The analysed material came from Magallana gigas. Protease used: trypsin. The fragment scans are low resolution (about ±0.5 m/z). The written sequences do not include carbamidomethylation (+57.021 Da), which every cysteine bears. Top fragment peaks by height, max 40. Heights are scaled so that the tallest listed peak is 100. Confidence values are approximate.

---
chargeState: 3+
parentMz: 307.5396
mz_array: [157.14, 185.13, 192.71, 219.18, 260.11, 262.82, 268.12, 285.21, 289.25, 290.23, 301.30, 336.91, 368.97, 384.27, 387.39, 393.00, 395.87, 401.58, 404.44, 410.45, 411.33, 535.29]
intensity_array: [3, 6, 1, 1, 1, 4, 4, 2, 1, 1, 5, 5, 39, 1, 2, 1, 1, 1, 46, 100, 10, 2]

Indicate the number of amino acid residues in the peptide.
8 residues in total.

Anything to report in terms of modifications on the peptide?
No modifications to list.

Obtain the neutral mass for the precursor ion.
From (m/z − 1.00728) × 3 we get 919.597 Da.

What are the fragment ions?
262.82 (y4^2+); 368.97 (y6^2+); 404.44 (y7^2+); 185.13 (b2)

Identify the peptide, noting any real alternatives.
IALVHVLR 99%

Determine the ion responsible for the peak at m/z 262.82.
For m/z 262.82, the assignment is y4^2+: the last 4 residues (HVLR), charge 2+.